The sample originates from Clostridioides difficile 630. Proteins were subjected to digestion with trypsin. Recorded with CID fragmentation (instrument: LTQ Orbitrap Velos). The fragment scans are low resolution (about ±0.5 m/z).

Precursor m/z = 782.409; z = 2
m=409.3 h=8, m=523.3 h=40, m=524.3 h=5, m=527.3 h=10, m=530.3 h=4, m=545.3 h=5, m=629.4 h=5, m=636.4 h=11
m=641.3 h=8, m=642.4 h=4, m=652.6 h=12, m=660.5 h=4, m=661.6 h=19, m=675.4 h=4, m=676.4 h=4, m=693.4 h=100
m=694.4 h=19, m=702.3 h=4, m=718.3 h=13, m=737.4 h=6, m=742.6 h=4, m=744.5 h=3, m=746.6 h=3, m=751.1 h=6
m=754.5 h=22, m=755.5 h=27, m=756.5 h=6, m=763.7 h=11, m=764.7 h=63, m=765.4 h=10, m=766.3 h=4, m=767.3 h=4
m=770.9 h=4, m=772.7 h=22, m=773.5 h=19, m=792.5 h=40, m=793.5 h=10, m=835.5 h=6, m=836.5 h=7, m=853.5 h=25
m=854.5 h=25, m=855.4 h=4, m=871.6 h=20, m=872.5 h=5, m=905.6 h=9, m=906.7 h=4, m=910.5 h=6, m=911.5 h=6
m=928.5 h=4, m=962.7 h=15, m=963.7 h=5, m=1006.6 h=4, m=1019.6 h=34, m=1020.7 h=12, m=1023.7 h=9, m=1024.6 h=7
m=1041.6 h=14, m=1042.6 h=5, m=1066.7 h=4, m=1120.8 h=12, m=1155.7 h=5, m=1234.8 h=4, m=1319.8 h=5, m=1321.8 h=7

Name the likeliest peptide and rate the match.
EISNTGGLVGINSFR
ID confidence: 0.99
Also possible: none close

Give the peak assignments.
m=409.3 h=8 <y3>, m=523.3 h=40 <y4>, m=524.3 h=5 <y4 M+1>, m=527.3 h=10 <b5-H2O>, m=530.3 h=4 <unassigned>, m=545.3 h=5 <b5>, m=629.4 h=5 <unassigned>, m=636.4 h=11 <y5>
m=641.3 h=8 <b7-H2O>, m=642.4 h=4 <unassigned>, m=652.6 h=12 <y13-H2O(2+)>, m=660.5 h=4 <unassigned>, m=661.6 h=19 <y13(2+)>, m=675.4 h=4 <y6-H2O>, m=676.4 h=4 <y6-NH3>, m=693.4 h=100 <y6>
m=694.4 h=19 <y6 M+1>, m=702.3 h=4 <unassigned>, m=718.3 h=13 <y14(2+)>, m=737.4 h=6 <unassigned>, m=742.6 h=4 <unassigned>, m=744.5 h=3 <a8>, m=746.6 h=3 <unassigned>, m=751.1 h=6 <unassigned>
m=754.5 h=22 <b8-H2O>, m=755.5 h=27 <b8-NH3>, m=756.5 h=6 <b8-NH3 M+1>, m=763.7 h=11 <unassigned>, m=764.7 h=63 <unassigned>, m=765.4 h=10 <unassigned>, m=766.3 h=4 <unassigned>, m=767.3 h=4 <unassigned>
m=770.9 h=4 <unassigned>, m=772.7 h=22 <unassigned>, m=773.5 h=19 <unassigned>, m=792.5 h=40 <y7>, m=793.5 h=10 <y7 M+1>, m=835.5 h=6 <unassigned>, m=836.5 h=7 <unassigned>, m=853.5 h=25 <b9-H2O>
m=854.5 h=25 <unassigned>, m=855.4 h=4 <unassigned>, m=871.6 h=20 <b9>, m=872.5 h=5 <b9 M+1>, m=905.6 h=9 <y8>, m=906.7 h=4 <y8 M+1>, m=910.5 h=6 <b10-H2O>, m=911.5 h=6 <unassigned>
m=928.5 h=4 <b10>, m=962.7 h=15 <y9>, m=963.7 h=5 <y9 M+1>, m=1006.6 h=4 <unassigned>, m=1019.6 h=34 <y10>, m=1020.7 h=12 <y10 M+1>, m=1023.7 h=9 <unassigned>, m=1024.6 h=7 <unassigned>
m=1041.6 h=14 <b11>, m=1042.6 h=5 <b11 M+1>, m=1066.7 h=4 <unassigned>, m=1120.8 h=12 <y11>, m=1155.7 h=5 <b12>, m=1234.8 h=4 <y12>, m=1319.8 h=5 <unassigned>, m=1321.8 h=7 <y13>